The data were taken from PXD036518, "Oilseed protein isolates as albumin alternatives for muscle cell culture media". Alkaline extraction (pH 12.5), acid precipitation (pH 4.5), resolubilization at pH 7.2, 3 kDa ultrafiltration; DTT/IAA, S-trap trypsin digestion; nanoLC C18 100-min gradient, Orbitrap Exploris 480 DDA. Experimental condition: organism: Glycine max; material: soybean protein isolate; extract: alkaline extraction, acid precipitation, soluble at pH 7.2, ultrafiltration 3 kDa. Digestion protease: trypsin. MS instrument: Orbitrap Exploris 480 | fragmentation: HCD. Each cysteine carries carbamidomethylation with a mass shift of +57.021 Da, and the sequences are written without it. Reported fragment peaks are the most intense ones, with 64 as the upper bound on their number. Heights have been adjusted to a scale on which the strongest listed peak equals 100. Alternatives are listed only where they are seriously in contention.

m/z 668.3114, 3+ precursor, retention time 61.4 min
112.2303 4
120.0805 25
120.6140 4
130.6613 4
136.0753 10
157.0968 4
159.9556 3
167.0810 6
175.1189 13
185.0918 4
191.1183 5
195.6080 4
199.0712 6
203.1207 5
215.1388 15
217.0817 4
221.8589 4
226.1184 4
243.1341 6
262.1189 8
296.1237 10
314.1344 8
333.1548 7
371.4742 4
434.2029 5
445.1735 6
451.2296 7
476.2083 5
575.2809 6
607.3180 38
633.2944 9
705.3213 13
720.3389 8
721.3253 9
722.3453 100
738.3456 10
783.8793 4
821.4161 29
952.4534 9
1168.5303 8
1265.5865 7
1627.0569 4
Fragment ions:
175.12,y1
451.23,y3
226.12,y3++
607.32,y5
722.35,y6
821.42,y7
952.45,y8
1168.53,y10
1265.59,y11
633.29,y11++
243.13,b2
575.28,b5
738.35,b6
434.20,y3-NH3
705.32,y6-NH3
720.34,b6-H2O
721.33,b6-NH3
215.14,a2
157.10,int GV
167.08,int PS-H2O
185.09,int PS
199.07,int SE-H2O
217.08,int SE
262.12,int FN
296.12,int PSE-H2O
314.13,int PSE
333.15,int AFN
445.17,int PSEM
120.08,imm(F)
136.08,imm(Y)
Peptide matches: {"ELAFNYPSEMVN[+0.9840]GVFER": "99%"}
Modifications: deamidation on N12
Formula: C90H131N21O29S
Precursor error: -0.9 ppm
Share of listed intensity explained: 89%
Bond coverage: 10 of 16
Observed mass: 2001.912 Da